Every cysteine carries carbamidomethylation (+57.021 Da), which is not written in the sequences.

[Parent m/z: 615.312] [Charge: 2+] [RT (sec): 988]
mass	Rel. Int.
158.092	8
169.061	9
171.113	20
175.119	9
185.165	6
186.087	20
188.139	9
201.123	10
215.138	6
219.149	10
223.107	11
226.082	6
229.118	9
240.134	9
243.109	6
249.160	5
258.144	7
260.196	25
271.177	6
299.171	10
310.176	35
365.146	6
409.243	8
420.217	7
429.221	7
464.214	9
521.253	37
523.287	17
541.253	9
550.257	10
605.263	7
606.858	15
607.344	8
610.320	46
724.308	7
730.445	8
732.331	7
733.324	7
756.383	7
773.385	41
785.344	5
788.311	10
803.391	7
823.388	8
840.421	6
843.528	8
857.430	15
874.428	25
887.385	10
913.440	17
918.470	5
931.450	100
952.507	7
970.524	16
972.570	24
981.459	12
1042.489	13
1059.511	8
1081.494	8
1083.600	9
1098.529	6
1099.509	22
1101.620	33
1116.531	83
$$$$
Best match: IGQGTYSNVYK - secure, 99%
Modifications: none; Theoretical neutral mass: 1228.6088 Da; Share of listed intensity explained: 58%; Bonds covered: 9 of 10; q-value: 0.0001; Measured neutral mass: 1228.609 Da; Order not shown by the fragments: Y10-K11
Peaks accounted for: GQ-CO internal at 158.092, b2+ at 171.113, GQ internal at 186.087, GQG internal at 243.109, a3+ at 271.177, b3+ at 299.171, y2+ at 310.176, YSN internal at 365.146, y3+ at 409.243, YSNV internal at 464.214, y9-H2O++ at 521.253, y4+ at 523.287, y10-NH3++ at 550.257, y5+ at 610.320, y6+ at 773.385, y7+ at 874.428, y8-H2O+ at 913.440, y8+ at 931.450, y9-NH3+ at 1042.489, y9+ at 1059.511, y10-H2O+ at 1098.529, y10-NH3+ at 1099.509, y10+ at 1116.531
Another precursor seems to contribute: KEELQQTILK (2+, m/z 615.36): b2+ at 258.144, y2+ at 260.196, y6+ at 730.445, y7+ at 843.528, b7+ at 857.430, b8+ at 970.524, y8+ at 972.570, b9+ at 1083.600, y9+ at 1101.620

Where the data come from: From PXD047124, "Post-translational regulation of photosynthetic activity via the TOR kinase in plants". Species of origin: Nicotiana benthamiana. Digestion was done with trypsin. Instrument: Q Exactive, HCD.